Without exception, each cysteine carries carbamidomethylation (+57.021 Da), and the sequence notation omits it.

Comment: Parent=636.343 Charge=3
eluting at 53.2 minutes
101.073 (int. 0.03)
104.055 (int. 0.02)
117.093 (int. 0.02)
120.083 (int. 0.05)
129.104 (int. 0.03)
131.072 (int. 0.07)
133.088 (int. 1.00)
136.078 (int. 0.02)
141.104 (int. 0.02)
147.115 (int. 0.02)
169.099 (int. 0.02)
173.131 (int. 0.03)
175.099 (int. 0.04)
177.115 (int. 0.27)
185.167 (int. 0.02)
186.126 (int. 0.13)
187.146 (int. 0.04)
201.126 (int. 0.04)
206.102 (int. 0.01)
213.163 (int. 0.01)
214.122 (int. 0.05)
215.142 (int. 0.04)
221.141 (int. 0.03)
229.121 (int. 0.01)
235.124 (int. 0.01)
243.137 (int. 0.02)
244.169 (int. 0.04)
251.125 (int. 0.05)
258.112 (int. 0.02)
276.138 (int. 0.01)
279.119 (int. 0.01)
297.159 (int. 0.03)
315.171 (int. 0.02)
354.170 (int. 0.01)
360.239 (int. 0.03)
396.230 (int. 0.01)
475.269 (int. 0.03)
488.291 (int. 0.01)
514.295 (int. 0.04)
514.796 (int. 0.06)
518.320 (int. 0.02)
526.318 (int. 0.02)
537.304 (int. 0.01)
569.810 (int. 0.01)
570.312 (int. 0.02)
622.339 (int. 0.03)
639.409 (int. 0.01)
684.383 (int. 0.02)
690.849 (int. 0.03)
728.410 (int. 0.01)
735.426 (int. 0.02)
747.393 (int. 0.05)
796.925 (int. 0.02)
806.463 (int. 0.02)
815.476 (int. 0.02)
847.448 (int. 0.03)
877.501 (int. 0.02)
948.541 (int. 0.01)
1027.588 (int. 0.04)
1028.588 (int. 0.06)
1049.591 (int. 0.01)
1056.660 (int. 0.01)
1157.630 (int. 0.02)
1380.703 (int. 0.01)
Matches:
  NVTVISEDTAAALFN[Deamidated]GRK (very strong, 99%)
Modified residues: deamidation on N15; Monoisotopic mass: 1905.9796 Da; Matched intensity: 22%
Fragment assignments: 120.083: imm(F), 129.104: y1-H2O, 147.115: y1, 186.126: a2, 214.122: b2, 297.159: b3-H2O, 315.171: b3, 360.239: y3, 396.230: b4-H2O, 475.269: y4, 622.339: y5, 690.849: y13²⁺, 735.426: y6, 747.393: y14²⁺, 796.925: y15²⁺, 806.463: y7, 847.448: y16²⁺, 877.501: y8, 948.541: y9, 1049.591: y10, 1380.703: y13

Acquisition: The sample: material: bacterial cells; medium: meat simulation medium; time: exponential growth phase. Proteins were proteolysed with trypsin. Mass spectrometer: Q Exactive HF-X. Fragmentation method: HCD.